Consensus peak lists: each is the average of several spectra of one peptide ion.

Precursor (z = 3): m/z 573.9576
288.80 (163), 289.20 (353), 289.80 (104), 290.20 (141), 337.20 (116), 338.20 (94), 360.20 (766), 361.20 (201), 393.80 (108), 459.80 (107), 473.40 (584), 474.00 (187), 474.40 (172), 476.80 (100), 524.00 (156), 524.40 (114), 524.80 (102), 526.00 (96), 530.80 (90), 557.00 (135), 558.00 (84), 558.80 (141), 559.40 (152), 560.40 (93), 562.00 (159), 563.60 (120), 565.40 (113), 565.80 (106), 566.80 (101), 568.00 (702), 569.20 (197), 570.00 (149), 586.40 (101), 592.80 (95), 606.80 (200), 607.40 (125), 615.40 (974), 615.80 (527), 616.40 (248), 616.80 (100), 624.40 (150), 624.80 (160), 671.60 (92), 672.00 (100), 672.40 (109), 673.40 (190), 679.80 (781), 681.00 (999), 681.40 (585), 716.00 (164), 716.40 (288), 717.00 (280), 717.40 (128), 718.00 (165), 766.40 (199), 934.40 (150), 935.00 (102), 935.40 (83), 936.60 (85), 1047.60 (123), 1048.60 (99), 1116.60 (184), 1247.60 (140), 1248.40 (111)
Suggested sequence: GMGTDEETIISILANR
Probability: 0.99
Lower-ranked matches: none
Chemical formula: C71H122N20O27S
Calculated monoisotopic mass: 1718.8509 Da
Backbone bonds with an ion: 8 of 15
Stretches of unproven order: G1-M2, G3-E6, E7-I9, N15-R16
What each peak is: 289.20 = y2 | 337.20 = y6++ | 360.20 = y3 | 361.20 = y3 13C | 393.80 = y7++ | 473.40 = y4 | 524.40 = b10++ | 558.80 = b11-H2O++ | 565.40 = y10++ | 586.40 = y5 | 615.40 = b12-H2O++ | 624.40 = b12++ | 672.00 = b13-H2O++ | 673.40 = y6 | 681.00 = b13++ | 716.40 = b14++ | 766.40 = y14++ | 934.40 = b9 | 1047.60 = b10 | 1048.60 = b10 13C | 1247.60 = b12 | 1248.40 = b12 13C

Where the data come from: Species sampled: Danio rerio. Fragmentation was carried out by CID. Fragment m/z values are accurate only to about 0.5.